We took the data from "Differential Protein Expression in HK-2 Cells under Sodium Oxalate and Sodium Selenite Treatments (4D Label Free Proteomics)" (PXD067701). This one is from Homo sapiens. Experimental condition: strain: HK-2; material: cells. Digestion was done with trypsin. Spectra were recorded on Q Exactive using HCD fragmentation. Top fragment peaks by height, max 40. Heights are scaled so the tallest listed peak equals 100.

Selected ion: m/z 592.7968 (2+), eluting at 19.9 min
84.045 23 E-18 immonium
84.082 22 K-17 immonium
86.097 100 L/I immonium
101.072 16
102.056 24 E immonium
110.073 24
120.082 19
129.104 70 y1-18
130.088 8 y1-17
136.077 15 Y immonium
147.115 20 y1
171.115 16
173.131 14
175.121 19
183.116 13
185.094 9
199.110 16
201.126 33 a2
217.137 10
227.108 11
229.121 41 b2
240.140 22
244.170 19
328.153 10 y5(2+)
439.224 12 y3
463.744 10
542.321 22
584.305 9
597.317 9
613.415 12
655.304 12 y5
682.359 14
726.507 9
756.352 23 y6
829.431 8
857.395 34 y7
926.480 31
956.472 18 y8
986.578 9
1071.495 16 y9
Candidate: LDVTTSEYEK
Match probability: 0.99
PTMs: none
Elemental formula: C51H81N11O21
Precursor mass error: +15.3 ppm
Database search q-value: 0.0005
Protein: 60 kDa heat shock protein, mitochondrial (HSPD1, P10809)
Taxon: Homo sapiens
Peptide ends: one end was not made by the enzyme
Residues the ladder does not order: S6-E7, Y8-E9